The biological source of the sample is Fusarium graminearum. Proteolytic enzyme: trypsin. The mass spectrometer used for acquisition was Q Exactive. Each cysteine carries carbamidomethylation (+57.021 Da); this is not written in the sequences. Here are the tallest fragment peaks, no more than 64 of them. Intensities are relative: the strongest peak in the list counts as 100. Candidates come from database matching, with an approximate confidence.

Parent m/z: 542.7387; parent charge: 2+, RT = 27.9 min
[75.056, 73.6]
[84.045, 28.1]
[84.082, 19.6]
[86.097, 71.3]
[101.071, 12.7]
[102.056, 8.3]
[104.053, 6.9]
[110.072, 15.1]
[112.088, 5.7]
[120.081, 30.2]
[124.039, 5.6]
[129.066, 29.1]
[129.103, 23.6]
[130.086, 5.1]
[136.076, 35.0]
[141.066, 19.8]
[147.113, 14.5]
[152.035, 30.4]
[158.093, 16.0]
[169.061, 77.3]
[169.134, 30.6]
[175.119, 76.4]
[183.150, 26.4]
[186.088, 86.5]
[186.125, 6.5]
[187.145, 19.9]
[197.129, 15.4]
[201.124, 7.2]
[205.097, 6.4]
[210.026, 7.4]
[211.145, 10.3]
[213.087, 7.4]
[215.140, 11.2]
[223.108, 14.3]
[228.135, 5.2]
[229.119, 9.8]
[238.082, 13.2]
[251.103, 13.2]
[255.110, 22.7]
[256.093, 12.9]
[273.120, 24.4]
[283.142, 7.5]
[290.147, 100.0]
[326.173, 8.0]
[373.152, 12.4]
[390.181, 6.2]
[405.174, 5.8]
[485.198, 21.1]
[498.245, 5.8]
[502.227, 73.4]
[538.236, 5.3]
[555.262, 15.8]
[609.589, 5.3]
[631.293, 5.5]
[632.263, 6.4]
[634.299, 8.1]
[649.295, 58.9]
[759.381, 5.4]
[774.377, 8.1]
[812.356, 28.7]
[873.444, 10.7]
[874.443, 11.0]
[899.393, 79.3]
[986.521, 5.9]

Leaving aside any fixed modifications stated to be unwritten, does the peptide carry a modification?
No, there is none to report.

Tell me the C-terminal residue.
R, that is, arginine.

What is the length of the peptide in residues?
9 residues.

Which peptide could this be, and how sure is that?
- GQSYFPDDR (prob. 99%)

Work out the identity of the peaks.
immonium Q-NH3 84.045
immonium Q 101.071
immonium R-NH3 112.088
immonium F 120.081
immonium Y 136.076
a(2) 158.093
b(2)-NH3 169.061
y(1) 175.119
b(2) 186.088
int. PD 213.087
int. SY-CO 223.108
int. SY 251.103
b(3)-H2O 255.110
b(3)-NH3 256.093
b(3) 273.120
y(2) 290.147
y(3) 405.174
y(4)-NH3 485.198
y(4) 502.227
y(5)-NH3 632.263
y(5) 649.295
y(6) 812.356
y(7) 899.393

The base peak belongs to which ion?
m/z 290.147: y(2), the last 2 residues (DR), charge 1+.